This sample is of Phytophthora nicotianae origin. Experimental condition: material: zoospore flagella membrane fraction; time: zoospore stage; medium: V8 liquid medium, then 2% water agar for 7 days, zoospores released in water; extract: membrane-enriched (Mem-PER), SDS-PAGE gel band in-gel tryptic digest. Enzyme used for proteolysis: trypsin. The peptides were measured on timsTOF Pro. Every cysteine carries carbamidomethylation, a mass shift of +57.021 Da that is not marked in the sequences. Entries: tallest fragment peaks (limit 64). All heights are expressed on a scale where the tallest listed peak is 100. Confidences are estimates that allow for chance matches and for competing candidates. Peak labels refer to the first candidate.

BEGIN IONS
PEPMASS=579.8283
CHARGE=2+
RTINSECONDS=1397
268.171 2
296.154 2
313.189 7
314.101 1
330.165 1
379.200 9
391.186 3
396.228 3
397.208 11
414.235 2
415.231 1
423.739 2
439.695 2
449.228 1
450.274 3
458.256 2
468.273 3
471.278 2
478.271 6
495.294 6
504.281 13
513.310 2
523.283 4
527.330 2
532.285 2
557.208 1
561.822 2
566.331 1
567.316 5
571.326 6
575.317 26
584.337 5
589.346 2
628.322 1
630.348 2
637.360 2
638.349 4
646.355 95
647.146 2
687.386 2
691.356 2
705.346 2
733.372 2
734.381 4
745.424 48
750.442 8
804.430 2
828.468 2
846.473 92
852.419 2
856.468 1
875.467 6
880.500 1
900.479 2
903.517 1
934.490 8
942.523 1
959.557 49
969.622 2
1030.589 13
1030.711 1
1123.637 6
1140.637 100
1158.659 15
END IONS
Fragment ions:
- 313.189: b3
- 330.165: LES internal
- 396.228: b4-H2O
- 397.208: b4-NH3
- 414.235: b4
- 415.231: y8-NH3 2+
- 423.739: y8 2+
- 471.278: y9-H2O 2+
- 495.294: b5-H2O
- 504.281: y4
- 513.310: b5
- 566.331: b6-H2O
- 567.316: b6-NH3
- 575.317: y5
- 584.337: b6
- 638.349: b7-NH3
- 646.355: y6
- 745.424: y7
- 828.468: y8-H2O
- 846.473: y8
- 942.523: y9-NH3
- 959.557: y9
- 1030.589: y10
- 1158.659: precursor
Rank 1: QAITVAALESR
How sure: firm
Calculated mass: 1157.6404 Da
Mass error: +1.4 ppm
Backbone bonds with an ion: 7 of 10
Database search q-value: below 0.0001
Measured neutral mass: 1157.642 Da